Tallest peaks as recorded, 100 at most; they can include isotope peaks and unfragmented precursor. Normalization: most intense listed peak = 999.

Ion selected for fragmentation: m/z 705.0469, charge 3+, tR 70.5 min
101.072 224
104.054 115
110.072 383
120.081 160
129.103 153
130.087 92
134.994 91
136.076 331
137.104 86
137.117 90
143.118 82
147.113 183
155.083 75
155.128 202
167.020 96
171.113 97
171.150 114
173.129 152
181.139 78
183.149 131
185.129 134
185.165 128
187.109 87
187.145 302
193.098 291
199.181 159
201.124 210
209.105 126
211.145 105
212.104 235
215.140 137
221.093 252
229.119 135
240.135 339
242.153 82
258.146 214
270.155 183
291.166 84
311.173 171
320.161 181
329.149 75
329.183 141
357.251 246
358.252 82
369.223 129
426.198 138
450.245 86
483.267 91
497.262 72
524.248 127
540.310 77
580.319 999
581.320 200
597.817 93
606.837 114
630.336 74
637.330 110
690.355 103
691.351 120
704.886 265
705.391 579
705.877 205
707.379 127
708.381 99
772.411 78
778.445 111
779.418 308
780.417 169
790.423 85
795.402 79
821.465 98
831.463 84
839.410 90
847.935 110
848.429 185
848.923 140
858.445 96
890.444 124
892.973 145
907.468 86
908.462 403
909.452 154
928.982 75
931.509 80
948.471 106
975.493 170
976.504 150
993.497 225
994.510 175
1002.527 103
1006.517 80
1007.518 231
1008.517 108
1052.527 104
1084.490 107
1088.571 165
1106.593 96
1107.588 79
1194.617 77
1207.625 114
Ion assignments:
155.128,y1
270.155,y2
369.223,y3
483.267,y4
580.319,y5
779.418,y7
908.462,y8
1007.518,y9
1207.625,y11
772.411,y14(2+)
892.973,y17(2+)
258.146,b3
329.183,b4
707.379,b8
993.497,b11
497.262,b11(2+)
1106.593,b12
137.117,y1-H2O
690.355,y6-H2O
691.351,y6-NH3
890.444,y8-H2O
240.135,b3-H2O
311.173,b4-H2O
975.493,b11-H2O
1088.571,b12-H2O
329.149,internal EAQ
426.198,internal EAQP
101.072,imm(Q)
110.072,imm(H)
581.320,y5 iso1
708.381,b8 iso1
780.417,y7 iso1
976.504,b11-H2O iso1
1008.517,y9 iso1
1107.588,b12 iso1
Rank 1: GSLAAVAHAQSLVEAQPNVDK[Label:13C(6)15N(2)]
Confidence in the match: confident
Modified residues: a heavy SILAC label on K21 | Chemical formula: C84[13C]6H149N25[15N]2O31 | Calculated mass: 2112.1055 Da | Intensity explained: 43% | Cleavages seen: 14 of 20 | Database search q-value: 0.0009 | Source protein: 2-oxoglutarate dehydrogenase complex component E1 (OGDH, Q02218) | Position in protein: 102-122 | Organism: Homo sapiens | Order not shown by the fragments: G1-L3, A5-A7, A9-Q10, A15-Q16

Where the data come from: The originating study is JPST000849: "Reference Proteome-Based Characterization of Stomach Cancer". Sample from Homo sapiens. Sample conditions: strain: SNU-16; material: cells; health: stomach cancer; fraction: fraction 6. Digested with trypsin. The measurements used Q Exactive as the mass spectrometer and HCD for fragmentation.